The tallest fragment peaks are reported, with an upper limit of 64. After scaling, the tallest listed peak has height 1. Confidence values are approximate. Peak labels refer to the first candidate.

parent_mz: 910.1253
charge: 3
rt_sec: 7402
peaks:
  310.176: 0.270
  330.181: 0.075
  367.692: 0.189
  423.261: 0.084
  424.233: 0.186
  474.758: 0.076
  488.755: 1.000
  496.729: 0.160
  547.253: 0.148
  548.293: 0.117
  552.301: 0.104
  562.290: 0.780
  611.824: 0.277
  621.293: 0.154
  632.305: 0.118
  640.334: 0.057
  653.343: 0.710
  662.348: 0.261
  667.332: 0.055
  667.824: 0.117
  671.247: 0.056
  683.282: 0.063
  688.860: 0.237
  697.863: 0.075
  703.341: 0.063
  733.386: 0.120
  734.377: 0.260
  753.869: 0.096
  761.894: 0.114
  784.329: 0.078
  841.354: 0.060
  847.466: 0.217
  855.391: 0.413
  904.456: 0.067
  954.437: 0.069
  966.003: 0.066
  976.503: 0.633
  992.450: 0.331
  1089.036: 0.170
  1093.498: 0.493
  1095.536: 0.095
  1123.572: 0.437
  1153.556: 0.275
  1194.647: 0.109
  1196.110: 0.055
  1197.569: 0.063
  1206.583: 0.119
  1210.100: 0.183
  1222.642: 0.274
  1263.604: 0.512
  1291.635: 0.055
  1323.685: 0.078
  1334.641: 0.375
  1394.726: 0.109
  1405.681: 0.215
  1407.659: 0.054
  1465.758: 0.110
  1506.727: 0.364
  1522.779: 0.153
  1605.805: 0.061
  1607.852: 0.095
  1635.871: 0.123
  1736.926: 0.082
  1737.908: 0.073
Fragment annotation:
- b8^2+, 488.755
- b9^2+, 562.290
- b11-H2O^2+, 653.343
- b8, 976.503
- y11, 1263.604
- y9, 1093.498
- b9, 1123.572
- y7, 855.391
- y12, 1334.641
- y14, 1506.727
- y8, 992.450
- b10^2+, 611.824
- b21^2+, 1153.556
- b10, 1222.642
- y2, 310.176
- b11^2+, 662.348
- b6, 734.377
- b12-H2O^2+, 688.860
- b7, 847.466
- y13, 1405.681
- b6^2+, 367.692
- b7^2+, 424.233
- b22^2+, 1210.100
- b20^2+, 1089.036
- y8^2+, 496.729
- b5, 621.293
- b14, 1522.779
- y9^2+, 547.253
- b15, 1635.871
- b13^2+, 733.386
- y10, 1206.583
- y11^2+, 632.305
- y12^2+, 667.824
- b14^2+, 761.894
- b13, 1465.758
- b12, 1394.726
- a10, 1194.647
- y4, 552.301
- y14^2+, 753.869
- y3, 423.261
- b16, 1736.926
- b11, 1323.685
- b12^2+, 697.863
- precursor-NH3^3+, 904.456
- b18^2+, 966.003
- y13^2+, 703.341
- y15, 1605.805
- b23^2+, 1291.635
- y5, 667.332
First choice: RD[Dehydrated]HMVLLEFVTAAGITHGMDELYK
Certainty: favoured, 80%

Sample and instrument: The sample comes from Streptococcus pneumoniae D39. Cells grown in C+Y to OD600 0.2, detergent lysis and sonication, GFP-Trap pull-down; on-bead miST digestion (deoxycholate, chloroacetamide, Trypsin/LysC), SCX desalting; LC-MS/MS on Orbitrap Exploris 480. Sample conditions: strain: D39; material: cell lysate; medium: C+Y medium; time: exponential phase (OD600 0.2); extract: GFP-Trap pull-down. Proteolysis was carried out with trypsin. For these measurements the instrument was Orbitrap Exploris 480.